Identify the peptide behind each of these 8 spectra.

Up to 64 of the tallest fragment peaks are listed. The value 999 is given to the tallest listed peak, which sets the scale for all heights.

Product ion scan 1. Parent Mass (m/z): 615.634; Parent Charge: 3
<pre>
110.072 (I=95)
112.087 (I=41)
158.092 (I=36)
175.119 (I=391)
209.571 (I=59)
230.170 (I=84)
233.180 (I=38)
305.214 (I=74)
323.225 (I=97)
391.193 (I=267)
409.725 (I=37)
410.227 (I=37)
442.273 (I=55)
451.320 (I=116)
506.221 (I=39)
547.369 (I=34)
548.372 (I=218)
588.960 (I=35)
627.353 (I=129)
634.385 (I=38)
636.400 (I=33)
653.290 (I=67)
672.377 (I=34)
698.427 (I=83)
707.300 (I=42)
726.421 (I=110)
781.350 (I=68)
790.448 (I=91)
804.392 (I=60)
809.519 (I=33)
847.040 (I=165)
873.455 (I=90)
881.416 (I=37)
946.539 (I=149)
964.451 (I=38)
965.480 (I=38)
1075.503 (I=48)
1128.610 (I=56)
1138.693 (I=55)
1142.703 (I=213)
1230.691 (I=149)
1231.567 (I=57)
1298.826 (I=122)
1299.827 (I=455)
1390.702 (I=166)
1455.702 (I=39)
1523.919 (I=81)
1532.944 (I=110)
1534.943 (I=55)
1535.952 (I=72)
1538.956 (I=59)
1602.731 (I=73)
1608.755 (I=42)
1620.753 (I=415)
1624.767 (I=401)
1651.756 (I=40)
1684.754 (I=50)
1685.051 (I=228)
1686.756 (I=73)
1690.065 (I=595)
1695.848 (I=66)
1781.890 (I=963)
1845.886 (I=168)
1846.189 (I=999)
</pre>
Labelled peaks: 175.119 [y1 +R], 391.193 [y3 +TD], 506.221 [y4 +N[Deamidated]], 653.290 [y5 +F], 781.350 [y6 +Q], 409.725 [b4++], 965.480 [b5 +M[Oxidation]], 158.092 [y1-NH3], 672.377 [b3-NH3], 1128.610 [b7-CH4SO], 1390.702 [b9-CH4SO], 547.369 [a2], 112.087 [immonium R-NH3], 305.214 [tag ion], 410.227 [b4++ 13C]
Putative peptide: [TMTpro]-RNNEM[Oxidation]VQFN[Deamidated]TDR (prob. 0.90)
Order not fixed by the main ion series: R1-E4, T10-D11

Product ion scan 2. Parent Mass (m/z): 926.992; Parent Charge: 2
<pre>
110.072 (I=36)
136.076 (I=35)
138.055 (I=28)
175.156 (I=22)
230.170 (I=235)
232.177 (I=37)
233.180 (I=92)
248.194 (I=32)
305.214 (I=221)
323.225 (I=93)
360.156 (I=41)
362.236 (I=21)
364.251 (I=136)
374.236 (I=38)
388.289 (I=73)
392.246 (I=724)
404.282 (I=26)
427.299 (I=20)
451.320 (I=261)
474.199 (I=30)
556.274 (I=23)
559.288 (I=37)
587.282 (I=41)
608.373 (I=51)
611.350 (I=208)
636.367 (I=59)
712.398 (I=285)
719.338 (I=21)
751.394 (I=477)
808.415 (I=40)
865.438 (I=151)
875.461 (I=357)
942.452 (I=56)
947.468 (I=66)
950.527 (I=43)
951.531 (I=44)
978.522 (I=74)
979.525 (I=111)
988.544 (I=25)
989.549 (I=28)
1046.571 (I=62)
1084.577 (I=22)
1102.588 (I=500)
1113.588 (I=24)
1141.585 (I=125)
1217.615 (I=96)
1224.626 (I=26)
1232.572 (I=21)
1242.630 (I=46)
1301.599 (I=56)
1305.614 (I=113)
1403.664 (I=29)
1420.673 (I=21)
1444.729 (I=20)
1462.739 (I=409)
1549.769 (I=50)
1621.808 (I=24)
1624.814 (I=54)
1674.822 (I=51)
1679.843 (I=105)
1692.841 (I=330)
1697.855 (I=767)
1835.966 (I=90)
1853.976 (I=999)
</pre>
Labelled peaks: 451.320 [y1 +K[TMTpro]], 611.350 [y2 +C[Carbamidomethyl]], 712.398 [y3 +T], 875.461 [y4 +Y], 988.544 [y5 +I], 1102.588 [y7 +GG], 1217.615 [y8 +D], 392.246 [b1 +[TMTpro]-S], 636.367 [b3 +PF], 751.394 [b4 +D], 808.415 [b5 +G], 865.438 [b6 +G], 978.522 [b7 +I], 1141.585 [b8 +Y], 1242.630 [b9 +T], 1084.577 [y7-H2O], 1224.626 [b9-H2O], 364.251 [a1], 608.373 [a3], 950.527 [a7], 1113.588 [a8], 360.156 [PFD internal], 474.199 [PFDGG internal], 587.282 [PFDGGI internal], 136.076 [immonium Y], 305.214 [tag ion], 951.531 [a7 13C], 989.549 [y5 13C]
Putative peptide: [TMTpro]-SPFDGGIYTC[Carbamidomethyl]K[TMTpro] (prob. 0.99)
Order not fixed by the main ion series: P2-F3

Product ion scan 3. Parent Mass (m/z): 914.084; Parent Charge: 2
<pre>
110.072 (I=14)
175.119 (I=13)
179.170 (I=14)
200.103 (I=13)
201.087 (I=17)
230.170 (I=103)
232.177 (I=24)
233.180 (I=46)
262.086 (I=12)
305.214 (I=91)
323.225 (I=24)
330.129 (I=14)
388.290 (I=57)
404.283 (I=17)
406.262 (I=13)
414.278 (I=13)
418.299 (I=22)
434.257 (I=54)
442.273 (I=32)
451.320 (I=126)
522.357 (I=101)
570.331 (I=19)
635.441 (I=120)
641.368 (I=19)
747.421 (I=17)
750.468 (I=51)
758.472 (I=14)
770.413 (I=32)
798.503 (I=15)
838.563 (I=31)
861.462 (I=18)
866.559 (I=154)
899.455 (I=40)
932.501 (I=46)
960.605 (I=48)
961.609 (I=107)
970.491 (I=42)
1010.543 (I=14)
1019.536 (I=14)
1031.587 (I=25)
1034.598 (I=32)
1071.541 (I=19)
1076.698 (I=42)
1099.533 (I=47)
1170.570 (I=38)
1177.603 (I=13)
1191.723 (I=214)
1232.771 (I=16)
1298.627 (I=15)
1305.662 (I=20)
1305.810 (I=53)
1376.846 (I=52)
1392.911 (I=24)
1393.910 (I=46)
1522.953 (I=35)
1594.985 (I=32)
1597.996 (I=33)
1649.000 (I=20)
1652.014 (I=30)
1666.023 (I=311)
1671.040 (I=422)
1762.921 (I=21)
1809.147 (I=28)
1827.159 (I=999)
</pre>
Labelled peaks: 451.320 [y1 +K[TMTpro]], 522.357 [y2 +A], 635.441 [y3 +I], 750.468 [y4 +D], 960.605 [y6 +PI], 1392.911 [y7 +K[TMTpro]], 434.257 [b1 +[TMTpro]-E], 866.559 [b2 +K[TMTpro]], 1076.698 [b4 +PI], 1191.723 [b5 +D], 406.262 [a1], 838.563 [a2], 758.472 [K[TMTpro]PID internal], 305.214 [tag ion], 961.609 [y6 13C], 1393.910 [y7 13C]
Putative peptide: [TMTpro]-EK[TMTpro]PIDIAK[TMTpro] picked at isotope +1 (prob. 0.99)
Order not fixed by the main ion series: P3-I4

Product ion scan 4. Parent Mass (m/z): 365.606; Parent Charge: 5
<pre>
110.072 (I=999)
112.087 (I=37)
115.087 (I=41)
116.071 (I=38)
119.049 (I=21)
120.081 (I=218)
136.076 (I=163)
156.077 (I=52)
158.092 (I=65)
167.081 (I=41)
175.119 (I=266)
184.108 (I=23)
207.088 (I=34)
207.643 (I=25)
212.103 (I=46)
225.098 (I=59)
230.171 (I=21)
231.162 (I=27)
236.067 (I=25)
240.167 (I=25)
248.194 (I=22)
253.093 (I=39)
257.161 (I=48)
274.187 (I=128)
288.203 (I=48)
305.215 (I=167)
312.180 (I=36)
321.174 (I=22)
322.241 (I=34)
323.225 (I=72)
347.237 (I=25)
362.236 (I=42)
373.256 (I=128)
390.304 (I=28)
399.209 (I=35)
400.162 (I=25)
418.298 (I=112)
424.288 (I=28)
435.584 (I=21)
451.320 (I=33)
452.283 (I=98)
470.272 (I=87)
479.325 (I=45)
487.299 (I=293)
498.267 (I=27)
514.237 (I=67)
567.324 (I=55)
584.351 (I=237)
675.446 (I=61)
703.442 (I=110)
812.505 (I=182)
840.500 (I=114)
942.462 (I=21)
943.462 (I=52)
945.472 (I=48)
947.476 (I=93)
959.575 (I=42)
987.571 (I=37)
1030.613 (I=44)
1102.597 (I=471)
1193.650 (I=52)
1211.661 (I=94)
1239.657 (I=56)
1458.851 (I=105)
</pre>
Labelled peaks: 175.119 [y1 +R], 274.187 [y2 +V], 373.256 [y3 +V], 487.299 [y4 +N], 584.351 [y5 +P], 231.162 [b1++ +[TMTpro]-R], 703.442 [b3 +LE], 840.500 [b4 +H], 987.571 [b5 +F], 1102.597 [b6 +D], 1239.657 [b7 +H], 158.092 [y1-NH3], 257.161 [y2-NH3], 470.272 [y4-NH3], 567.324 [y5-NH3], 675.446 [a3], 812.505 [a4], 959.575 [a5], 1211.661 [a7], 184.108 [PN-CO internal], 212.103 [PN internal], 225.098 [DH-CO internal], 253.093 [DH internal], 400.162 [HFD internal], 110.072 [immonium H], 112.087 [immonium R-NH3], 120.081 [immonium F], 305.215 [tag ion]
Putative peptide: [TMTpro]-RLEHFDHPNVVR picked at isotope +1 (prob. 0.99)
Order not fixed by the main ion series: L2-E3

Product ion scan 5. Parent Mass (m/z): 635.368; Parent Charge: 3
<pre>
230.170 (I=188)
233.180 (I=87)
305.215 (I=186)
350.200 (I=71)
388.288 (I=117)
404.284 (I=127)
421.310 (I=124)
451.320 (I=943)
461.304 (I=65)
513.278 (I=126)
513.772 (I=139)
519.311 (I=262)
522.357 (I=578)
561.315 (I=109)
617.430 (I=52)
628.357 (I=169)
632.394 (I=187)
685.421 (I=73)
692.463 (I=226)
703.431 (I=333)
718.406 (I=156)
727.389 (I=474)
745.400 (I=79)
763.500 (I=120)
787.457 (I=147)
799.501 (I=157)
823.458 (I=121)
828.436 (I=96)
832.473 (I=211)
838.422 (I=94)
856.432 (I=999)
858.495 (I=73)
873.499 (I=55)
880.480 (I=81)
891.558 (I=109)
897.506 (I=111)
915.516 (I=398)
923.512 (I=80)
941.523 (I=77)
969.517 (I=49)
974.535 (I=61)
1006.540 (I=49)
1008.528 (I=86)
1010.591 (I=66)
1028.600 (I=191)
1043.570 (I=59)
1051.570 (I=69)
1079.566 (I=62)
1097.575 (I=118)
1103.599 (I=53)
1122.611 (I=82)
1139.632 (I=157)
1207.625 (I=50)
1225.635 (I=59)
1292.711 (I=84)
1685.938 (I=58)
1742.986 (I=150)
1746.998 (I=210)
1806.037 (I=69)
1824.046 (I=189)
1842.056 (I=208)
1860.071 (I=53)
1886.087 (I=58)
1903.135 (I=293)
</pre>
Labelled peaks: 451.320 [y1 +K[TMTpro]], 522.357 [y2 +A], 404.284 [b1 +[TMTpro]-V], 519.311 [b2 +D], 632.394 [b3 +L], 703.431 [b4 +A], 856.432 [b5 +E[Cation:Al]], 969.517 [b6 +I], 1097.575 [b8 +GA], 617.430 [y3-H2O], 685.421 [b4-H2O], 838.422 [b5-H2O], 1008.528 [b7-H2O], 1079.566 [b8-H2O], 828.436 [a5], 941.523 [a6], 305.215 [tag ion]
Putative peptide: [TMTpro]-VDLAEIGAATLAK[TMTpro] with an aluminium ion in place of three protons (+23.958 Da) (unlocalised) (prob. 0.90)

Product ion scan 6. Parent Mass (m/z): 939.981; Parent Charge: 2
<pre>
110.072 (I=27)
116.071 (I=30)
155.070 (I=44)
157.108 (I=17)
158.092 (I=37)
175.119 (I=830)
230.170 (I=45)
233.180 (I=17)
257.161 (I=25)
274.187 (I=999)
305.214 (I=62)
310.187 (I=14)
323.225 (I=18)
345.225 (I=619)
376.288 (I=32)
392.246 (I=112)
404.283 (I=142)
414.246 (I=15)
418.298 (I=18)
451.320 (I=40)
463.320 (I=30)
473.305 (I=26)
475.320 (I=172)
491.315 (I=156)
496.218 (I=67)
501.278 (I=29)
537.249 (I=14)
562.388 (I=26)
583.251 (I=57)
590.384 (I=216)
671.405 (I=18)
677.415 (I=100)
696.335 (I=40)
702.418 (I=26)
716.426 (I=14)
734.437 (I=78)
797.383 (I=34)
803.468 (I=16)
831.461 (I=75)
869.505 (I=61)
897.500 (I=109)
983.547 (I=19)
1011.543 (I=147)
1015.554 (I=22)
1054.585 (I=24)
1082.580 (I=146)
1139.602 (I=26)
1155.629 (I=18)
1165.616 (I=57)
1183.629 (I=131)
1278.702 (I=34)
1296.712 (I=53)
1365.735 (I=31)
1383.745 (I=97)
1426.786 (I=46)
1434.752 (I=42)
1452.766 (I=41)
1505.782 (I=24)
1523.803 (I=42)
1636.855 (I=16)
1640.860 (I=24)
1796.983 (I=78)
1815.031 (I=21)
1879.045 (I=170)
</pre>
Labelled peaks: 175.119 [y1 +R], 274.187 [y2 +V], 345.225 [y3 +A], 496.218 [y4 +C[Trioxidation]], 583.251 [y5 +S], 696.335 [y6 +L], 797.383 [y7 +T], 392.246 [b1 +[TMTpro]-S], 491.315 [b2 +V], 590.384 [b3 +V], 677.415 [b4 +S], 734.437 [b5 +G], 897.500 [b6 +Y], 1011.543 [b7 +N], 1082.580 [b8 +A], 1183.629 [b9 +T], 1296.712 [b10 +L], 1383.745 [b11 +S], 157.108 [y1-H2O], 158.092 [y1-NH3], 257.161 [y2-NH3], 473.305 [b2-H2O], 716.426 [b5-H2O], 1165.616 [b9-H2O], 1278.702 [b10-H2O], 1365.735 [b11-H2O], 463.320 [a2], 562.388 [a3], 869.505 [a6], 983.547 [a7], 1054.585 [a8], 1155.629 [a9], 305.214 [tag ion]
Putative peptide: [TMTpro]-SVVSGYNATLSC[Trioxidation]AVR (prob. 0.90)
Order not fixed by the main ion series: none

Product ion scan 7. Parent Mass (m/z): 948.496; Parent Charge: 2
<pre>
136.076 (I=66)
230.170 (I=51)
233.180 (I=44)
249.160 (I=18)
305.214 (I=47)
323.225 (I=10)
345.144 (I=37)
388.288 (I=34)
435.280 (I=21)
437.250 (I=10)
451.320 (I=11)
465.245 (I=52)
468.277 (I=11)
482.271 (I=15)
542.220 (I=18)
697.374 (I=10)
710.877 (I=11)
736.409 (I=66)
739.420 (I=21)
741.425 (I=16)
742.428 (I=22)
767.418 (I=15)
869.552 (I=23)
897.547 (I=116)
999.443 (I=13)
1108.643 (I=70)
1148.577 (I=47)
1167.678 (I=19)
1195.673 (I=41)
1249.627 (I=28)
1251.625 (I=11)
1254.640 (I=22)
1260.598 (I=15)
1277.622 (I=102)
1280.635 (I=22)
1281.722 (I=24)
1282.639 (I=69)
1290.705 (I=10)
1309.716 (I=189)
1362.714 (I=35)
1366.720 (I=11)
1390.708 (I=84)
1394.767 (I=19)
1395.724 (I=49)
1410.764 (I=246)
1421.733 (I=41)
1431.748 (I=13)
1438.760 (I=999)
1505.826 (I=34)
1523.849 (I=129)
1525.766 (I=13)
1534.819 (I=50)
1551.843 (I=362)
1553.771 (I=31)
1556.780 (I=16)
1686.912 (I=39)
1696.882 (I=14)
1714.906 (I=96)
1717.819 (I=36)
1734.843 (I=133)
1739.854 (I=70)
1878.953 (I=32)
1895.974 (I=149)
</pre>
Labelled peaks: 345.144 [y2 +YY], 999.443 [y8], 1431.748 [y9 +K[TMTpro]], 465.245 [b1 +[TMTpro]-C[Carbamidomethyl]], 897.547 [b2 +K[TMTpro]], 1108.643 [b4 +PN], 1195.673 [b5 +S], 1309.716 [b6 +N], 1438.760 [b7 +E], 1551.843 [b8 +I], 1714.906 [b9 +Y], 1421.733 [b7-NH3], 710.877 [b7-H2O++], 1534.819 [b8-NH3], 767.418 [b8-H2O++], 1696.882 [b9-H2O], 437.250 [a1], 869.552 [a2], 1167.678 [a5], 1281.722 [a6], 1410.764 [a7], 1523.849 [a8], 1686.912 [a9], 1895.974 [prec], 542.220 [PNSNE internal], 136.076 [immonium Y], 305.214 [tag ion]
Putative peptide: [TMTpro]-C[Carbamidomethyl]K[TMTpro]PNSNEIYY (prob. 0.99)
Order not fixed by the main ion series: P3-N4

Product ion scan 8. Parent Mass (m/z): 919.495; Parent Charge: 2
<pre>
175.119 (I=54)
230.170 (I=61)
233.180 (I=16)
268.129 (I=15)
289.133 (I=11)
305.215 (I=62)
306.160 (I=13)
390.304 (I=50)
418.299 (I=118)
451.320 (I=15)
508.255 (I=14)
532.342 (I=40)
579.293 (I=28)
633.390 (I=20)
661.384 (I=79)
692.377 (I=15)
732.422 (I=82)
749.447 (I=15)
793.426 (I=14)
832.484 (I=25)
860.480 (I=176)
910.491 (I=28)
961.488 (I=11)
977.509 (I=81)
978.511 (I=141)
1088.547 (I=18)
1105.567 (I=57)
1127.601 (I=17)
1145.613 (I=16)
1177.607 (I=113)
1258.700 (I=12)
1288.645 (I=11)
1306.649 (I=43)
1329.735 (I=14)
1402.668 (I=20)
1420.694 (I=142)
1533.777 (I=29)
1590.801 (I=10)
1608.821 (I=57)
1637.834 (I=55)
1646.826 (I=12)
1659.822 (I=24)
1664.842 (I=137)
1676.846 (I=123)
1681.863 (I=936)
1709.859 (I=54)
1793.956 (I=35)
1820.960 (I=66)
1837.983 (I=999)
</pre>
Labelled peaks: 175.119 [y1 +R], 306.160 [y2 +M], 508.255 [y4 +TT], 579.293 [y5 +A], 692.377 [y6 +I], 793.426 [y7 +T], 977.509 [y9 +PS], 1105.567 [y10 +Q], 418.299 [b1 +[TMTpro]-L], 532.342 [b2 +N], 661.384 [b3 +E], 732.422 [b4 +A], 860.480 [b5 +Q], 1145.613 [b8 +PST], 1258.700 [b9 +I], 1329.735 [b10 +A], 289.133 [y2-NH3], 1088.547 [y10-NH3], 1402.668 [y13-NH3], 1127.601 [b8-H2O], 390.304 [a1], 633.390 [a3], 832.484 [a5], 305.215 [tag ion], 978.511 [y9 13C]
Putative peptide: [TMTpro]-LNEAQPSTIATTMR picked at isotope +1 (prob. 0.99)
Order not fixed by the main ion series: P6-S7

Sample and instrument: The sample is from Python bivittatus. Digestion enzyme: trypsin. The instrument in this experiment was Q Exactive HF-X. The peak lists were processed by MaxQuant, which moves fragments of known charge to their 1+ m/z.